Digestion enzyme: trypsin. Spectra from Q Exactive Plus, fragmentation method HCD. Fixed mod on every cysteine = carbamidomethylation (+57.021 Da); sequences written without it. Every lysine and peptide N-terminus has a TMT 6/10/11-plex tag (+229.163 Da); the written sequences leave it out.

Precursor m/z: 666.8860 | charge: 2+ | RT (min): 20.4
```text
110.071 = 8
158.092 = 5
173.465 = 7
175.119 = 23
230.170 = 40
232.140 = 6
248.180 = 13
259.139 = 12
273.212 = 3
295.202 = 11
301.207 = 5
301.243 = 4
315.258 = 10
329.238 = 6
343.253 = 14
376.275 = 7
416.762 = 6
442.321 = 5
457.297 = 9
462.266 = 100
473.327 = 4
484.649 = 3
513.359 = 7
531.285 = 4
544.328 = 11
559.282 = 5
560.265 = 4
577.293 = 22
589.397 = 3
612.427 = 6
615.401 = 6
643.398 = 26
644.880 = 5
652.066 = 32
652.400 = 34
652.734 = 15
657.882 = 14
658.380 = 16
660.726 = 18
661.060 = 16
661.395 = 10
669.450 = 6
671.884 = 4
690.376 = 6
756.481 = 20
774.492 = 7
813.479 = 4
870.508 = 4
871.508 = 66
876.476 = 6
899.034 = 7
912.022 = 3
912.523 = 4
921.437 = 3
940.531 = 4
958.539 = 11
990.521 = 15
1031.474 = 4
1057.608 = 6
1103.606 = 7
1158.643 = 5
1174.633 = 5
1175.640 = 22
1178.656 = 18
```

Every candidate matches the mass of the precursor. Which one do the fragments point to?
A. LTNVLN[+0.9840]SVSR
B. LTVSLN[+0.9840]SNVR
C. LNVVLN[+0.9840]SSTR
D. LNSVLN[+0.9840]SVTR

Answer: D
A count of matched b and y ions gives 4 for A, 4 for B, 7 for C and 14 for D.

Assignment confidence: confident
Peaks accounted for: 462.27 -> y4; 871.51 -> b6; 230.17 -> whole tag; 643.40 -> b4; 175.12 -> y1; 577.29 -> y5; 756.48 -> b5; 658.38 -> prec-NH3++; 990.52 -> y9; 657.88 -> prec-H2O++; 343.25 -> b1; 259.14 -> y2-NH3; 958.54 -> b7; 544.33 -> b3; 315.26 -> a1; 457.30 -> b2; 615.40 -> a4; 876.48 -> y8; 690.38 -> y6; 1057.61 -> b8; 559.28 -> y5-H2O; 158.09 -> y1-NH3; 940.53 -> b7-H2O; 560.27 -> y5-NH3